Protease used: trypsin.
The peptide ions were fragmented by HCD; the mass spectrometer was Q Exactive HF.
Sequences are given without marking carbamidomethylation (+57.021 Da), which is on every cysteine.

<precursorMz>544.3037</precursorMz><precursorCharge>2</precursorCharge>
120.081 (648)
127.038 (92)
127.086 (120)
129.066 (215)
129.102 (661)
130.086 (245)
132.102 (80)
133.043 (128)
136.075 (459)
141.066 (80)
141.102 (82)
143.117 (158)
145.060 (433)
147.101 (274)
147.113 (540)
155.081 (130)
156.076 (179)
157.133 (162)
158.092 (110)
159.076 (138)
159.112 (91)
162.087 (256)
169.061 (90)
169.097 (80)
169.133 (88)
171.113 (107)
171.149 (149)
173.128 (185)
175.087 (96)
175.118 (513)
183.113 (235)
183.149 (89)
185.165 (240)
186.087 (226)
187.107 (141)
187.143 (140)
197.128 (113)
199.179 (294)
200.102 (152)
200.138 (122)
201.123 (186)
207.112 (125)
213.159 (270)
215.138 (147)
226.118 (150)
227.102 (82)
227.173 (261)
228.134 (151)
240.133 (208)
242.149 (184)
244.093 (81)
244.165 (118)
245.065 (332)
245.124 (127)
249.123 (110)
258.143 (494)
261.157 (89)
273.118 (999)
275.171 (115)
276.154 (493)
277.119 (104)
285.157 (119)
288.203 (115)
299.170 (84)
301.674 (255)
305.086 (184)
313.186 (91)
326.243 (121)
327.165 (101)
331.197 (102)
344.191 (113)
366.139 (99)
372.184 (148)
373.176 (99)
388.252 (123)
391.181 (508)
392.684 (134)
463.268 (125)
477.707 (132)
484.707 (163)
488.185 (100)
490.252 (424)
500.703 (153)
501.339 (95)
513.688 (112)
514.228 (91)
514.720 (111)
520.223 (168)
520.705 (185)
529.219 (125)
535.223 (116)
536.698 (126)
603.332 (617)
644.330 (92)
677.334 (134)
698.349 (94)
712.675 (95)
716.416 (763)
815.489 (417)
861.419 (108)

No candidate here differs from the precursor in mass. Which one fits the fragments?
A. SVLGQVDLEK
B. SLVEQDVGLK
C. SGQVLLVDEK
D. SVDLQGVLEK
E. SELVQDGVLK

C, sequence SGQVLLVDEK.

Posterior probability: 99%
Fragment ions:
- 147.113: y1
- 276.154: y2
- 391.181: y3
- 490.252: y4
- 603.332: y5
- 716.416: y6
- 815.489: y7
- 145.060: b2
- 273.118: b3
- 372.184: b4
- 129.102: y1-H2O
- 130.086: y1-NH3
- 258.143: y2-H2O
- 463.268: y8-H2O^2+
- 245.124: a3
- 344.191: a4
- 285.157: int. GQV
- 326.243: int. VLL